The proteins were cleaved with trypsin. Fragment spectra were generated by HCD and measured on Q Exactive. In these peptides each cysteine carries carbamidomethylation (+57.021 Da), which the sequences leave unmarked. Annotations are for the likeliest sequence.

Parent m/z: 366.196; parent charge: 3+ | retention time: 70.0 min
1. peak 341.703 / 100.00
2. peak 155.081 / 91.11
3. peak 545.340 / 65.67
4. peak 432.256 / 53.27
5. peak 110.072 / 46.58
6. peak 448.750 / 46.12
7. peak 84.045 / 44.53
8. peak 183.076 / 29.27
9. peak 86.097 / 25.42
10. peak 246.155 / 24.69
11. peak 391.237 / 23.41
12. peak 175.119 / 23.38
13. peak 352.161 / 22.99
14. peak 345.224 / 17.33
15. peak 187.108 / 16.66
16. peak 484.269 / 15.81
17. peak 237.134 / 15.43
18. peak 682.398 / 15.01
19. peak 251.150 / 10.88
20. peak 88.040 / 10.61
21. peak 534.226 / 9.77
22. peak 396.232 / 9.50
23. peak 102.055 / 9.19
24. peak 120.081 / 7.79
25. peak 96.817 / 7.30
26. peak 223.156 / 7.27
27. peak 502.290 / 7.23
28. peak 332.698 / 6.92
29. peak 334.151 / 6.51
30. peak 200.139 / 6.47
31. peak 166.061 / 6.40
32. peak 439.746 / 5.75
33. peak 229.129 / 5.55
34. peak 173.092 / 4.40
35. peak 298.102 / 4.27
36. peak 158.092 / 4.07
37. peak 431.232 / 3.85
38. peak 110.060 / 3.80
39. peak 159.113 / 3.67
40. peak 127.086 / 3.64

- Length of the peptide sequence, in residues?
  It has 10 residues.

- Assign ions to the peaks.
  175.12 (y1), 246.16 (y2), 345.22 (y3), 432.26 (y4), 545.34 (y5), 682.40 (y6), 341.70 (y6(2+)), 391.24 (y7(2+)), 448.75 (y8(2+)), 484.27 (y9(2+)), 158.09 (y1-NH3), 229.13 (y2-NH3), 332.70 (y6-H2O(2+)), 439.75 (y8-H2O(2+)), 183.08 (b2-H2O), 298.10 (b3-H2O), 534.23 (b5-H2O), 102.06 (a1), 173.09 (a2), 159.11 (internal SV-CO), 187.11 (internal SV), 223.16 (internal HL-CO), 237.13 (internal VH), 251.15 (internal HL), 352.16 (internal DVH), 84.05 (Imm-E-H2O), 86.10 (Imm-L/I), 88.04 (Imm-D), 110.07 (Imm-H)

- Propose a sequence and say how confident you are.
  1) EADVHLSVAR (0.99)

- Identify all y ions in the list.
  y1, y2, y3, y4, y5, y6, y7, y8 and y9.

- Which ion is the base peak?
  The peak at m/z 341.703 is assigned to y6(2+), which represents the last 6 residues (HLSVAR), charge 2+.

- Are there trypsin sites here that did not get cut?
  Count: 0.